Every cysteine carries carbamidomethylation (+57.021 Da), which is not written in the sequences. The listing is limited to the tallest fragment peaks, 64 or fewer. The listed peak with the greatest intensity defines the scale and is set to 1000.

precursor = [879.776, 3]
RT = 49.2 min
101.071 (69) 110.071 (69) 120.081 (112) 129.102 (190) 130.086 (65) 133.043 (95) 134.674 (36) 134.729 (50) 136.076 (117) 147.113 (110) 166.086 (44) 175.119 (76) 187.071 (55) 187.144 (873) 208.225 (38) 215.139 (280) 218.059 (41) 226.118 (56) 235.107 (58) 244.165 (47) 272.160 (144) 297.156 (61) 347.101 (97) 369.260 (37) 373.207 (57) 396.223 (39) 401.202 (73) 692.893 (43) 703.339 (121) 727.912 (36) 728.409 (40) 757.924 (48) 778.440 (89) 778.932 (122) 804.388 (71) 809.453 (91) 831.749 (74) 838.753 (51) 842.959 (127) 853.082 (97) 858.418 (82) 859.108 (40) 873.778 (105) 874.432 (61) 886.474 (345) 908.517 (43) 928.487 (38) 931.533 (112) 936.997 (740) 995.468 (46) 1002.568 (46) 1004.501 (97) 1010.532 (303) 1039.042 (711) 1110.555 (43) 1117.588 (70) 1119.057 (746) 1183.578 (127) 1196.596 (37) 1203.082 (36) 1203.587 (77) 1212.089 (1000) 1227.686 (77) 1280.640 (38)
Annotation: 175.12 is y(1) +R | 931.53 is y(9) | 1002.57 is y(10) +A | 1227.69 is y(12) +PQ | 727.91 is y(14)++ +AR | 778.44 is y(15)++ +T | 842.96 is y(16)++ +Q(deam) | 886.47 is y(17)++ +S | 937.00 is y(18)++ +T | 1010.53 is y(19)++ +F | 1039.04 is y(20)++ +G | 1119.06 is y(21)++ +C | 1183.58 is y(22)++ +E | 1212.09 is y(23)++ +G | 215.14 is b(2) +TL | 272.16 is b(3) +G | 401.20 is b(4) +E | 928.49 is y(18)-NH3++ | 1203.08 is y(23)-H2O++ | 1203.59 is y(23)-NH3++ | 187.14 is a(2) | 244.17 is a(3) | 373.21 is a(4) | 187.07 is internal GE | 218.06 is internal CG | 226.12 is internal PQ | 297.16 is internal PQA | 347.10 is internal GEC | 101.07 is Q immonium | 120.08 is F immonium | 133.04 is C(cam) immonium | 728.41 is y(14)++ isotope
Proposed sequence: TLGECGFTSQ(deam)TARPQAPATVGLAFR 60% or TLGECGFTSQTARPQ(deam)APATVGLAFR 25%
Source protein: Elongin-B (ELOB, Q15370)

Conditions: Species sampled: Homo sapiens. Experimental condition: material: right atrium biopsy; clinical group: mitral valve regurgitation; fraction: 1. Digestion of the proteins employed trypsin. Measured on Q Exactive (HCD).